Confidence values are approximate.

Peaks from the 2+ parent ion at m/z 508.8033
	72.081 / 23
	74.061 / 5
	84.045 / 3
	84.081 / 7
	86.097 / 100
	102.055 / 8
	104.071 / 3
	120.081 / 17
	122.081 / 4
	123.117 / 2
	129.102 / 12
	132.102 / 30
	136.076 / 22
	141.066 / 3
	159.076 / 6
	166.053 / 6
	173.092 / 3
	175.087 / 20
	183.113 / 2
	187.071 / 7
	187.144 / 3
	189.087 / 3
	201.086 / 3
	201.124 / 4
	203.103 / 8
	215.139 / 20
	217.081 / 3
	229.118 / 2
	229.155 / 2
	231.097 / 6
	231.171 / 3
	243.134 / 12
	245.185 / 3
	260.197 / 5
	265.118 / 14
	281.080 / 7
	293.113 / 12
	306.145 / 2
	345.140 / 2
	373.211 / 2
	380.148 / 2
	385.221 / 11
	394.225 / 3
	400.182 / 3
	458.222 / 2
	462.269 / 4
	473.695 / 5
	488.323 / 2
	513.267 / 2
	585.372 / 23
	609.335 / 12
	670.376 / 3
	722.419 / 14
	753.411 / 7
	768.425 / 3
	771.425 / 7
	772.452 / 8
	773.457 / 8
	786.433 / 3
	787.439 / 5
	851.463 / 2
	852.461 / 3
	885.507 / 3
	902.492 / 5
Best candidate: TENLKSLVL
Confidence: 95%
Other possibilities: none
Monoisotopic mass: 1015.5914 Da
Precursor error: +0.7 ppm
Intensity explained: 38%
Bond coverage: 5 of 8
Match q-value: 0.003
Measured neutral mass: 1015.592 Da
Order not shown by the fragments: T1-E2, K5-L7
Ions assigned: 72.081: immonium V, 74.061: a(1), 84.045: immonium E-H2O, 84.081: immonium K-NH3, 86.097: immonium L/I, 102.055: immonium E, 132.102: y(1), 203.103: a(2), 231.097: b(2), 231.171: y(2), 345.140: b(3), 458.222: b(4), 768.425: b(7)-H2O, 786.433: b(7), 885.507: b(8)

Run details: Sample origin: Homo sapiens. Experimental condition: strain: HMy2.C1R transfected with HLA-B*40:02; material: B lymphoblastoid cells; extract: HLA class I-bound peptides (W6/32 immunoaffinity, acid elution). Was there a digestion step? No, the peptides were measured without protease treatment. Fragmentation: HCD; instrument: Q Exactive.